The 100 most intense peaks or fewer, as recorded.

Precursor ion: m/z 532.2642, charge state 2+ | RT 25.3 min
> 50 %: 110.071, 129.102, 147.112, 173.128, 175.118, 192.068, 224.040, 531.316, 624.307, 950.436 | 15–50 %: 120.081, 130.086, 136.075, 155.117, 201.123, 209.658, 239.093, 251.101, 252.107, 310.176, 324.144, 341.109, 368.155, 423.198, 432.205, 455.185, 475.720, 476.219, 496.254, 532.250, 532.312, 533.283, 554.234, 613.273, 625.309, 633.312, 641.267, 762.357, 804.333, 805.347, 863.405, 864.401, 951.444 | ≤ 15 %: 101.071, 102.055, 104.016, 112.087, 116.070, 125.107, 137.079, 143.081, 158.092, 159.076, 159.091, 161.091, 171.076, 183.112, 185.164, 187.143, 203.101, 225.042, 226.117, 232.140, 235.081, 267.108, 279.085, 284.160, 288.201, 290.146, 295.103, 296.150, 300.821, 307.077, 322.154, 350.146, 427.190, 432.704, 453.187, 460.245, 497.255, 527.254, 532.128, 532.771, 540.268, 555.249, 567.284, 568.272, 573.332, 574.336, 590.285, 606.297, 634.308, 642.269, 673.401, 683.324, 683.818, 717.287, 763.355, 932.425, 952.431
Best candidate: LSTEHWYK
Reliability: high, 99%
Also possible: none in contention
Mods: none
Formula: C50H70N12O14
Theoretical neutral mass: 1062.5134 Da
Mass error: +0.4 ppm
Bond coverage: 7 of 7
Peak identities:
* 102.055 = E immonium
* 110.071 = H immonium
* 129.102 = y1-H2O
* 130.086 = y1-NH3
* 136.075 = Y immonium
* 137.079 = Y immonium isotope
* 147.112 = y1
* 159.091 = W immonium
* 173.128 = a2
* 183.112 = b2-H2O
* 201.123 = b2
* 284.160 = b3-H2O
* 310.176 = y2
* 350.146 = int. TEH-H2O
* 368.155 = int. TEH
* 423.198 = y6-H2O^2+
* 432.205 = y6^2+
* 432.704 = y6^2+ isotope
* 453.187 = int. EHW
* 455.185 = int. STEH
* 475.720 = y7^2+
* 476.219 = y7^2+ isotope
* 496.254 = y3
* 497.255 = y3 isotope
* 554.234 = int. TEHW
* 568.272 = b5
* 633.312 = y4
* 762.357 = y5
* 763.355 = y5 isotope
* 863.405 = y6
* 864.401 = y6 isotope
* 932.425 = y7-H2O
* 950.436 = y7
* 951.444 = y7 isotope

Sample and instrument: enzyme=trypsin. Data were collected on Q Exactive HF.